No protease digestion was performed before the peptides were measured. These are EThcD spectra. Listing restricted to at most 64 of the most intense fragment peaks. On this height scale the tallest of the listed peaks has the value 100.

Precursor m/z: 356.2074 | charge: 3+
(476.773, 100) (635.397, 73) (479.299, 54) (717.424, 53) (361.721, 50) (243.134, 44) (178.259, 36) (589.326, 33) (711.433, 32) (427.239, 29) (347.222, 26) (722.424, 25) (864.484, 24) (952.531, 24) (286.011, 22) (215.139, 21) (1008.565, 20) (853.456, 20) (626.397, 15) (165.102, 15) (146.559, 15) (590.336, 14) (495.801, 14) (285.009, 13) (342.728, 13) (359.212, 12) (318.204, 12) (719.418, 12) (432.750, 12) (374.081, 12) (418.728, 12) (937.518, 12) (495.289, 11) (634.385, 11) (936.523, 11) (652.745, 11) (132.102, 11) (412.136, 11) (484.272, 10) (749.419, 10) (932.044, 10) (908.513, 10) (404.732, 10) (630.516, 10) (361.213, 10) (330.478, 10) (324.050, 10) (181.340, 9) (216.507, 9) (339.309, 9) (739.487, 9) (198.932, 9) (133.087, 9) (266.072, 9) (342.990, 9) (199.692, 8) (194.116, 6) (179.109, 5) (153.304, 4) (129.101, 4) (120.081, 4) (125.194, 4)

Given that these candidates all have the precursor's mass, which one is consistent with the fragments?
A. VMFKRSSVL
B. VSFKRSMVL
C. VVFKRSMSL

Answer: B
b, y, c and z ions that find a matching peak: 9 for A, 17 for B and 4 for C.

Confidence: 99%
Annotated peaks:
120.081 → Imm-F
132.102 → y1
318.204 → c5(2+)
359.212 → z6(2+)
361.721 → c6(2+)
418.728 → b7(2+)
427.239 → c7(2+)
432.750 → z7(2+)
476.773 → c8(2+)
479.299 → c4
484.272 → y8(2+)
589.326 → z5
590.336 → z5+H
635.397 → c5
717.424 → z6
722.424 → c6
853.456 → c7
864.484 → z7
952.531 → c8